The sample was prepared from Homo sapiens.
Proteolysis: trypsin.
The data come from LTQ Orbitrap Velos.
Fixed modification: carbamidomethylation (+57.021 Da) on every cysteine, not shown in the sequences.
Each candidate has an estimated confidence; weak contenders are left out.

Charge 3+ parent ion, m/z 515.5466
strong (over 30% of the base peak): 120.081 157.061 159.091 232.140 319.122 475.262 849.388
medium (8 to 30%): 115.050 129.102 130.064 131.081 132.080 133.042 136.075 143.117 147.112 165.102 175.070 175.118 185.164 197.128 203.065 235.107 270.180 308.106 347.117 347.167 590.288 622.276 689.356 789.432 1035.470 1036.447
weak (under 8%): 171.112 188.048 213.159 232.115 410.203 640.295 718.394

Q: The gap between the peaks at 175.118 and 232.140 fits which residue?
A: Difference 57.022, in line with glycine (G) (residue mass 57.021).

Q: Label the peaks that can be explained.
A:
175.12,y1 +R
232.14,y2 +G
347.17,y3 +D
475.26,y4 +K
590.29,y5 +D
689.36,y6 +V
849.39,y7 +C
1035.47,y8 +W
203.07,b2 +SD
175.07,a2
308.11,FC internal
319.12,CW-CO internal
347.12,CW internal
120.08,Imm-F
133.04,Imm-C(cam)
159.09,Imm-W

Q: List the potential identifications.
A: SDFCWCVDKDGR (confidence 99%)

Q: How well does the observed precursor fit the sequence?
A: The calculated m/z equals 515.5467; accordingly, the error equals -0.3 ppm.

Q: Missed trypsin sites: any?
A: Yes, 1; the enzyme did not cut after K9.